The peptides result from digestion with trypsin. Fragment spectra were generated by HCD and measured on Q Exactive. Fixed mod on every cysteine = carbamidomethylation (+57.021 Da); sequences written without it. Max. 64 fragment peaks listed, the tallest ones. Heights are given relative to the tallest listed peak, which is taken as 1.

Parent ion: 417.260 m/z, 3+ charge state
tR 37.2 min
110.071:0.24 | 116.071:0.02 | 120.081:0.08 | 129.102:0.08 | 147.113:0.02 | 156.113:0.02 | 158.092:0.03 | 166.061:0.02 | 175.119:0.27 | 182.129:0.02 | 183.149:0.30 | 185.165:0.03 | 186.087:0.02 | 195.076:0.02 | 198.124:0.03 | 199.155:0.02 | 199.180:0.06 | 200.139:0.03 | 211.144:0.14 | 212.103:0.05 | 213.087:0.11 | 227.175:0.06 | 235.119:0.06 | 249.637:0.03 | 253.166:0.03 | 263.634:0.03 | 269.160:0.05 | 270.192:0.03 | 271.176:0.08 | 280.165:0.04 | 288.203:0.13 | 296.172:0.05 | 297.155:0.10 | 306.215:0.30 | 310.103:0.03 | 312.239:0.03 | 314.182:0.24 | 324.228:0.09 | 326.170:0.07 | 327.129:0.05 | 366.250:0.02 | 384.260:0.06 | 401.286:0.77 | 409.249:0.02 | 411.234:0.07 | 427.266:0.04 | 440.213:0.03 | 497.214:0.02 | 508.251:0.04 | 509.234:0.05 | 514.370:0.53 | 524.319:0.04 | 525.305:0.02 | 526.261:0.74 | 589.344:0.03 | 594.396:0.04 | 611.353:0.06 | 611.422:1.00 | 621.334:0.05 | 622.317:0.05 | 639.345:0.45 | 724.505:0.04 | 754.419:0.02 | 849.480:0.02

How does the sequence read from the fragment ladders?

From precursor m/z 417.260 and charge 3+, the neutral mass comes to 1248.758 Da.

From a start of water plus a proton (19.018), the y ions read from the C-terminal end:
y1 175.119: +156.101 = R
y2 288.203: +113.084 = L/I
y3 401.286: +113.083 = L/I
y4 514.370: +113.084 = L/I
y5 611.422: +97.052 = P
y6 724.505: +113.083 = L/I
From the end of the y ladder to the whole peptide (MH+): 525.26 = an unassigned stretch

b series, reading in from the N-terminus, initial value a proton (1.007):
b2 200.139: +199.132 = maybe A + K; order not shown
b3 314.182: +114.043 = N
b4 411.234: +97.052 = P
b5 526.261: +115.027 = D
b6 639.345: +113.084 = L/I
b8 849.480: +210.135 = maybe L/I + P; order not shown
Interval from the last b ion to the full peptide (MH+ less H2O): 382.27 = an unassigned stretch

Putting the steps together: [199.132]NPDLPLLLR. This is not a full sequence. L stands for leucine or isoleucine, which have the same mass.

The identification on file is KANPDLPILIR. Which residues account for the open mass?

KA weighs 199.132, for the gap of 199.132.
Its calculated mass is 1248.755 Da, and the precursor gives 1248.758.

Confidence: confident, 99%
Interpreted peaks: 611.42 is y5; 401.29 is y3; 526.26 is b5; 514.37 is y4; 639.35 is b6; 183.15 is internal LP-CO; 306.22 is y5++; 175.12 is y1; 314.18 is b3; 211.14 is internal LP; 288.20 is y2; 213.09 is internal PD; 297.16 is b3-NH3; 324.23 is internal LPI; 271.18 is y2-NH3; 326.17 is internal PDL; 411.23 is b4; 384.26 is y3-NH3; 611.35 is a6; 199.18 is internal IL-CO; 227.18 is internal IL; 327.13 is internal NPD; 621.33 is b6-H2O; 509.23 is b5-NH3; 296.17 is b3-H2O; 622.32 is b6-NH3; 212.10 is internal NP; 508.25 is b5-H2O; 724.51 is y6; 594.40 is y5-NH3; 440.21 is internal NPDL; 263.63 is b5++; 270.19 is y2-H2O; 158.09 is y1-NH3; 200.14 is b2; 186.09 is internal AN; 182.13 is b2-H2O; 849.48 is b8